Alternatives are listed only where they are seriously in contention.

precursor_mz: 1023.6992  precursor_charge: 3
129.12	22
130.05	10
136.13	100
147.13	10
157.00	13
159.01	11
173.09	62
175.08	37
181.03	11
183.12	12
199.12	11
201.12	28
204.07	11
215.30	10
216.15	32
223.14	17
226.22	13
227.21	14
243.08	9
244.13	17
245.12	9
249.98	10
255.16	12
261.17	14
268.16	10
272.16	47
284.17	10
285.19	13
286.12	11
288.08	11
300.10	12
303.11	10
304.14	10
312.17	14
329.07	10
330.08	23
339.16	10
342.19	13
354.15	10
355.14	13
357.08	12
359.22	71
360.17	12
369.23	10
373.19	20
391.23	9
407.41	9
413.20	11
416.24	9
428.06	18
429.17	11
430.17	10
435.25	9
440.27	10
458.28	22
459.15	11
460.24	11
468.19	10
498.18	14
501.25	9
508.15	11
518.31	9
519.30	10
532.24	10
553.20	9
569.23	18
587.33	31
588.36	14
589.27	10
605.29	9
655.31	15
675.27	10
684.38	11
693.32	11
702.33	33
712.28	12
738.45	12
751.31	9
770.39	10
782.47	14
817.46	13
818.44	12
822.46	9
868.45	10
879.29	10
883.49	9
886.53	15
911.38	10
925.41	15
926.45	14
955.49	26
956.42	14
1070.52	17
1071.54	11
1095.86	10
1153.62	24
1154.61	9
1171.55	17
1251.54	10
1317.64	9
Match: no reliable match
Measured neutral mass: 3068.076 Da

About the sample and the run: Species sampled: Mus musculus. Spectra were acquired on Orbitrap Fusion Lumos. Fragment masses are of low resolution, good to about 0.5 m/z.